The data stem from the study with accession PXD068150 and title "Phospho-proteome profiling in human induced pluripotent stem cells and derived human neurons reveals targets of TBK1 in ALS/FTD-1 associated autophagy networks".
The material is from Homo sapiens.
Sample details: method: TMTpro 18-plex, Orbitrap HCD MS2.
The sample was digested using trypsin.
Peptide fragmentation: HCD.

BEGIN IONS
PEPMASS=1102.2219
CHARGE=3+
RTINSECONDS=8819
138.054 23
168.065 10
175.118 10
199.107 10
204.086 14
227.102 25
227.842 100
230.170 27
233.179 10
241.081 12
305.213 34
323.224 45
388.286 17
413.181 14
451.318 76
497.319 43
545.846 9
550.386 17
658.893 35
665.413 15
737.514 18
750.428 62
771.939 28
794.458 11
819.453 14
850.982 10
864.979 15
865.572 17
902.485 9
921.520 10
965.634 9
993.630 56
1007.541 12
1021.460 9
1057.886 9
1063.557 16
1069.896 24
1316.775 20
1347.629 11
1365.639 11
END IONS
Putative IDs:
  (tmtpro)-K(tmtpro)QQPPEPEWIGDGESTS(ph)PSDK(tmtpro) | 0.95
Elemental formula: C123[13C]21H226N29[15N]6O50P
Precursor error: -1.3 ppm
Matched intensity: 56%
Cleavages seen: 11 of 20
From protein: ATP-binding cassette sub-family F member 1 (ABCF1, Q8NE71)
Precursor neutral mass: 3303.644 Da
Assignments:
199.107 → internal PE-CO
227.102 → internal PE
305.213 → whole tag
413.181 → internal PEW
451.318 → y1
497.319 → b3++
545.846 → b4++
658.893 → b6++
737.514 → b1
750.428 → y4
771.939 → b8++
819.453 → y5-H3PO4
864.979 → b9++
865.572 → b2
921.520 → b10++
965.634 → a3
993.630 → b3
1007.541 → b12++
1316.775 → b6
1365.639 → y11-H3PO4